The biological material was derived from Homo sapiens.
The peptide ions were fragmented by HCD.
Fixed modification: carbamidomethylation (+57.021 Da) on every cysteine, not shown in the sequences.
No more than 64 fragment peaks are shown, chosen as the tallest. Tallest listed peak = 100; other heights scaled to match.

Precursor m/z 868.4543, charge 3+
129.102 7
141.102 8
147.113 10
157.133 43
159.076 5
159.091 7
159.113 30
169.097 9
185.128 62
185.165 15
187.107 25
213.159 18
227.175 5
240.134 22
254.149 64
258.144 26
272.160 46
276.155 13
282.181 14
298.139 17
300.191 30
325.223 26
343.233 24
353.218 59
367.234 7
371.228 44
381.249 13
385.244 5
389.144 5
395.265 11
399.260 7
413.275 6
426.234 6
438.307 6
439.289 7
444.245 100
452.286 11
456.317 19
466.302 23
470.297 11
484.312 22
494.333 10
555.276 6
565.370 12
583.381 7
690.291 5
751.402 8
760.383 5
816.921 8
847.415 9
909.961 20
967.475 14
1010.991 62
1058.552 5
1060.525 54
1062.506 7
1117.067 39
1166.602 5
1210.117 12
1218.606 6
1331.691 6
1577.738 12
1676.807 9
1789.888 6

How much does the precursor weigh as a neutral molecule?
2602.341 Da, found by subtracting 1.00728 from the m/z and multiplying the difference by 3.

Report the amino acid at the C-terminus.
Lysine (K).

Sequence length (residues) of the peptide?
The peptide has 24 residues.

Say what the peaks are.
129.102 = y1-18 | 141.102 = internal PA-28 | 147.113 = y1 | 157.133 = a2 | 159.076 = internal AS | 159.091 = imm W | 159.113 = internal SV-28 | 169.097 = internal PA | 185.128 = b2 | 185.165 = internal VL-28 | 187.107 = internal SV | 213.159 = internal VL | 254.149 = b3-18 | 258.144 = y2-18 | 272.160 = b3 | 276.155 = y2 | 282.181 = internal SVL-18 | 298.139 = internal PAE | 300.191 = internal SVL | 343.233 = a4 | 353.218 = b4-18 | 371.228 = b4 | 389.144 = internal SDW | 399.260 = internal SVLV | 426.234 = y4-18 | 444.245 = y4 | 456.317 = a5 | 466.302 = b5-18 | 484.312 = b5 | 555.276 = y5-17 | 565.370 = b6-18 | 583.381 = b6 | 751.402 = y14(2+) | 760.383 = y7 | 816.921 = y15(2+) | 847.415 = y8 | 909.961 = y16(2+) | 967.475 = y17(2+) | 1010.991 = y18(2+) | 1060.525 = y19(2+) | 1062.506 = y10 | 1117.067 = y20(2+) | 1166.602 = y21(2+) | 1210.117 = y22(2+) | 1218.606 = y11 | 1331.691 = y12

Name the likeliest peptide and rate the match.
LASVLVSDWMAVIRSQSSTQPAEK [99%]